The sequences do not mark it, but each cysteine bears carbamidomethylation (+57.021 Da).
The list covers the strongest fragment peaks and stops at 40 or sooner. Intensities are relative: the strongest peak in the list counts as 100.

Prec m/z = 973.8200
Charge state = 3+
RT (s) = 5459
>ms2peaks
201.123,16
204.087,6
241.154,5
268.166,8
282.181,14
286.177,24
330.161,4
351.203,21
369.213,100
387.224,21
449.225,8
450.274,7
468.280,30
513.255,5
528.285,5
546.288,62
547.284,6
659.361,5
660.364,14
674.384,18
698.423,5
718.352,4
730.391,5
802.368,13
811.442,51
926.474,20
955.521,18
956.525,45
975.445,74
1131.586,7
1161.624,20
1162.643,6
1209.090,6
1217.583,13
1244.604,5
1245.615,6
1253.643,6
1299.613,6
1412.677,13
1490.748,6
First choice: SVVTVPSSSLGTQTYICNVN(+0.98)HKPSNTK
Posterior probability: 90%
Formula: C124H203N35O44S
Calculated monoisotopic mass: 2918.4444 Da
Bonds covered: 8 of 26
Stretches of unproven order: S1-V3, P6-I16, C17-V19, P23-K27
Peak identities: 369.213 -> b4-H2O+, 546.288 -> y5+, 811.442 -> y7+, 468.280 -> b5-H2O+, 286.177 -> b3+, 387.224 -> b4+, 926.474 -> y8+, 674.384 -> y6+, 201.123 -> int. VT, 1217.583 -> y22++, 268.166 -> b3-H2O+, 1490.748 -> b15-NH3+, 1299.613 -> y11+

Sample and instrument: The sample was prepared from Homo sapiens. Sample conditions: material: colon mucosa biopsy (sigmoid); clinical group: ulcerative colitis (non-inflamed tissue); method: nanoLC C18, Q Exactive Plus, positive DDA, label-free. Fragmentation technique: HCD.